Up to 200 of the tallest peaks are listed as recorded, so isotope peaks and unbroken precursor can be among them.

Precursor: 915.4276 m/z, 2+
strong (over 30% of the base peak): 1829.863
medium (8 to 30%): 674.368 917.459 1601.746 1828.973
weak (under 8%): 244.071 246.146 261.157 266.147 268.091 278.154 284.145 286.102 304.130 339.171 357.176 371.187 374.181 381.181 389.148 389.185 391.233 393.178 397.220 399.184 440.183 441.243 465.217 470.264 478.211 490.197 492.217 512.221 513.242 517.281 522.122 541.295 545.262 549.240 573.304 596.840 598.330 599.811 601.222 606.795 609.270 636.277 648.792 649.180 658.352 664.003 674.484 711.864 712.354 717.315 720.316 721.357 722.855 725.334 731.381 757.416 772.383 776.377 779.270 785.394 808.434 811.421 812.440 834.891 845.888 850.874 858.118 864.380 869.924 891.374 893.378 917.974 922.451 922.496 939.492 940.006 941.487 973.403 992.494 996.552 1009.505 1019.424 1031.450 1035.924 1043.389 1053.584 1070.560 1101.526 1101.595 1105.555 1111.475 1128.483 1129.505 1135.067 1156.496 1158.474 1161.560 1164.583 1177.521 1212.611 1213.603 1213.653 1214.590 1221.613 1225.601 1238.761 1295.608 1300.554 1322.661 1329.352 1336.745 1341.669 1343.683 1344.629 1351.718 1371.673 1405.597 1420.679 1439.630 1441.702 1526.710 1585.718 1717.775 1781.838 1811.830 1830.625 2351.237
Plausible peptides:
- LDC(cam)TQC(cam)LQHPWLMK (99%)
Modified residues: carbamidomethylation on C3 and carbamidomethylation on C6 | Chemical formula: C79H124N22O22S3 | Theoretical neutral mass: 1828.8423 Da | Error: -0.9 ppm | Protein's organism: Homo sapiens | Measured neutral mass: 1828.841 Da
Peak assignments: 278.154: y2 | 389.148: b3 | 391.233: y3 | 490.197: b4 | 601.222: b5-NH3 | 606.795: y9 2+ | 674.368: y5 | 712.354: y11-H2O 2+ | 720.316: b11 2+ | 721.357: y11 2+ | 811.421: y6 | 891.374: b7 | 922.451: y7-NH3 | 939.492: y7 | 1019.424: b8 | 1156.496: b9 | 1212.611: y9 | 1439.630: b11 | 1441.702: y11 | 1601.746: y12 | 1829.863: parent

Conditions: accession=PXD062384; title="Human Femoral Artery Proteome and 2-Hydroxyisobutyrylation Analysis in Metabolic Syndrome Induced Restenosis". The sample was taken from Homo sapiens. The digest was prepared with trypsin. MS/MS acquired on timsTOF Pro. Where isotope peaks gave a fragment's charge, it was converted to its singly charged m/z.